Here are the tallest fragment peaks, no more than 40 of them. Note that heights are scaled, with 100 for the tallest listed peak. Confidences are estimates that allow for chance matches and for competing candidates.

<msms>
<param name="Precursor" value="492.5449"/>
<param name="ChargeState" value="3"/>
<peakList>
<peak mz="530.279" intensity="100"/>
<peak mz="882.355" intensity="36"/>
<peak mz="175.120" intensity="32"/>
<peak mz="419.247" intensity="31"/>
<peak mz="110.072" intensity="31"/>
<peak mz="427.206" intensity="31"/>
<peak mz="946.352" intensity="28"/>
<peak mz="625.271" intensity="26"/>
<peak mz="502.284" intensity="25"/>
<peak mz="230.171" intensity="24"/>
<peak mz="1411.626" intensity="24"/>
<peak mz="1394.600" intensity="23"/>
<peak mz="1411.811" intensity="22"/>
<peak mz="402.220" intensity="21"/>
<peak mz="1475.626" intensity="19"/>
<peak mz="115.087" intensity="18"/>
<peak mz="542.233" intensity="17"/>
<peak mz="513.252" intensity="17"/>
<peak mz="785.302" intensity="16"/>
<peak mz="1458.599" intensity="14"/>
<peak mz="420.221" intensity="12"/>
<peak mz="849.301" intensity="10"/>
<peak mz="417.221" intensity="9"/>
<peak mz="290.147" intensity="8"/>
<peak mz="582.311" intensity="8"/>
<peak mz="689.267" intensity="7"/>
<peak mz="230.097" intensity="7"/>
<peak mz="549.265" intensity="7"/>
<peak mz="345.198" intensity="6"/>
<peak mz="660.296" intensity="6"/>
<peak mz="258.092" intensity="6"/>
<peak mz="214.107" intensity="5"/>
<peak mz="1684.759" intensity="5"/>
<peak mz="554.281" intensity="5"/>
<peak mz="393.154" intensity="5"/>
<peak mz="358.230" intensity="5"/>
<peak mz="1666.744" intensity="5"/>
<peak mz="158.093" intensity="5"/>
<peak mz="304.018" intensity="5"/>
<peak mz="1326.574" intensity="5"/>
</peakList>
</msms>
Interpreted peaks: 110.07 imm(H), 158.09 y1-NH3, 175.12 y1, 214.11 y3++, 230.10 int(PC[+57.0215]-CO), 230.17 tag ion, 258.09 int(PC[+57.0215]), 290.15 y2, 345.20 b1, 402.22 b2, 427.21 y3, 502.28 a3, 513.25 b3-NH3, 530.28 b3, 542.23 y4, 625.27 y5-CH4SO, 689.27 y5, 785.30 y6-CH4SO, 849.30 y6, 882.36 y7-CH4SO, 946.35 y7, 1475.63 p
ID: [+229.1629]-DGQPC[+57.0215]M[+15.9949]DHDR
Certainty: firm
Other candidates: none found
Modified residues: a TMT 6/10/11-plex tag on the N-terminus, carbamidomethylation on C5 and oxidation on M6; Chemical formula: C54[13C]4H91N18[15N]O22S2; Monoisotopic mass: 1474.6132 Da; Explained intensity: 70%; Bond coverage: 9 of 9; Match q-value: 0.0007; Observed mass: 1474.613 Da

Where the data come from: The origin of the sample is Homo sapiens. Sample conditions: material: esophageal biopsy; multiplexed: Barrett's esophagus, paired adjacent normal and non-Barrett's control biopsies. The enzyme used for digestion was trypsin. The instrument used was Q Exactive HF-X. The peak lists were processed by MaxQuant, which moves fragments of known charge to their 1+ m/z.